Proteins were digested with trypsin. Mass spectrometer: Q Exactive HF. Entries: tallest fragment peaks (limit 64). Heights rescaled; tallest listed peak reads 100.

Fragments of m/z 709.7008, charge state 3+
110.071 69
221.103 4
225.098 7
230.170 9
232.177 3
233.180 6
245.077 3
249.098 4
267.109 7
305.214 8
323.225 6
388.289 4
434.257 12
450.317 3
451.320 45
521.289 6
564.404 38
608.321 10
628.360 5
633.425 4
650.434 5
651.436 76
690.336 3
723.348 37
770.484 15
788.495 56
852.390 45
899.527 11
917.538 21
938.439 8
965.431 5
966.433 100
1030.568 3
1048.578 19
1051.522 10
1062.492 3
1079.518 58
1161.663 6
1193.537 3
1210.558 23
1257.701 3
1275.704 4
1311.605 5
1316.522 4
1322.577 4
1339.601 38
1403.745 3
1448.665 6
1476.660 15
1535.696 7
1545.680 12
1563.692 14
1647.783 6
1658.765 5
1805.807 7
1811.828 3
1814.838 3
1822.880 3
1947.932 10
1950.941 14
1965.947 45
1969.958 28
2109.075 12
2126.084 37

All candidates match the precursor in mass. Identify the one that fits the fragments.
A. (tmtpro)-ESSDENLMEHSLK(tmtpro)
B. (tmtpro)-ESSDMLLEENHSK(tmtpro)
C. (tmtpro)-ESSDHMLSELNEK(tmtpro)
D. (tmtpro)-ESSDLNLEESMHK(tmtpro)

Answer: A

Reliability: 0.99
Matched peaks:
- Imm-H, 110.07
- internal HS, 225.10
- internal DE, 245.08
- internal EH-H2O, 249.10
- internal EH, 267.11
- intact tag, 305.21
- b_1, 434.26
- y_1, 451.32
- b_2, 521.29
- y_2, 564.40
- b_3, 608.32
- y_3-H2O, 633.43
- y_3, 651.44
- b_4, 723.35
- y_4-H2O, 770.48
- y_4, 788.50
- b_5, 852.39
- y_5-H2O, 899.53
- y_5, 917.54
- a_6, 938.44
- b_6, 966.43
- y_6-H2O, 1030.57
- y_6, 1048.58
- a_7, 1051.52
- b_7-NH3, 1062.49
- b_7, 1079.52
- y_7, 1161.66
- b_8-NH3, 1193.54
- b_8, 1210.56
- y_8-H2O, 1257.70
- y_8, 1275.70
- a_9, 1311.61
- b_9-NH3, 1322.58
- b_9, 1339.60
- a_10, 1448.67
- b_10, 1476.66
- a_11, 1535.70
- b_11-H2O, 1545.68
- b_11, 1563.69
- b_12-H2O, 1658.77